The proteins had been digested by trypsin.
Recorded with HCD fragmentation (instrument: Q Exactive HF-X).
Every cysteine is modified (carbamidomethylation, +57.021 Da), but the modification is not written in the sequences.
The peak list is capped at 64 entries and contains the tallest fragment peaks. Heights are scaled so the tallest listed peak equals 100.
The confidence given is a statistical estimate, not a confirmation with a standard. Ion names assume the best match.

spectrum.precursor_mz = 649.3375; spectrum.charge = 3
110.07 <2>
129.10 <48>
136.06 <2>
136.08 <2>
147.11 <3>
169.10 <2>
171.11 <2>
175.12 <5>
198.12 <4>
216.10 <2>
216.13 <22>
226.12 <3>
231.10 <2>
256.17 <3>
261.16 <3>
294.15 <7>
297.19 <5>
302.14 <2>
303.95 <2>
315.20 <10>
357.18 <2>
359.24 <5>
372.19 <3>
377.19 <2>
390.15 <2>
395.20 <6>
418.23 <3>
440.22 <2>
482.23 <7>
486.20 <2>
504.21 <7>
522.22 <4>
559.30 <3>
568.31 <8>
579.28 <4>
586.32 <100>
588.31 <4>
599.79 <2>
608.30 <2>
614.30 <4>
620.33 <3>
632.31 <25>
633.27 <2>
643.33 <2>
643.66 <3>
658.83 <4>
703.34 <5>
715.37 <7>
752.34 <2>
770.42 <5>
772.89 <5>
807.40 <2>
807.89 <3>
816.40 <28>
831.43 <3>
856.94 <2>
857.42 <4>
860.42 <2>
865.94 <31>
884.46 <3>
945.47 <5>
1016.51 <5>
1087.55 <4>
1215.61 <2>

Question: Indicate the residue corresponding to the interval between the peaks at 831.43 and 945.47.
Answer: The step is 114.04; asparagine (N) has residue mass 114.04 and matches it.

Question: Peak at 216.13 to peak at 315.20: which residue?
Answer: The two peaks differ by 99.07; this matches valine (V), residue mass 99.07.

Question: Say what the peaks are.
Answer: 175.12 is y1, 359.24 is y3, 588.31 is y5, 703.34 is y6, 831.43 is y7, 945.47 is y8, 1016.51 is y9, 1087.55 is y10, 1215.61 is y11, 608.30 is y11^2, 658.83 is y12^2, 715.37 is y13^2, 772.89 is y14^2, 816.40 is y15^2, 865.94 is y16^2, 620.33 is y17^3, 216.13 is b2, 315.20 is b3, 599.79 is y11-NH3^2, 807.40 is y15-H2O^2, 807.89 is y15-NH3^2, 857.42 is y16-NH3^2, 198.12 is b2-H2O, 297.19 is b3-H2O, 643.33 is parent-H2O^3, 643.66 is parent-NH3^3, 302.14 is int VSD, 372.19 is int TQAA

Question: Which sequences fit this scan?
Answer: SKVSDLTQAANKN(deam)NDALR [0.95]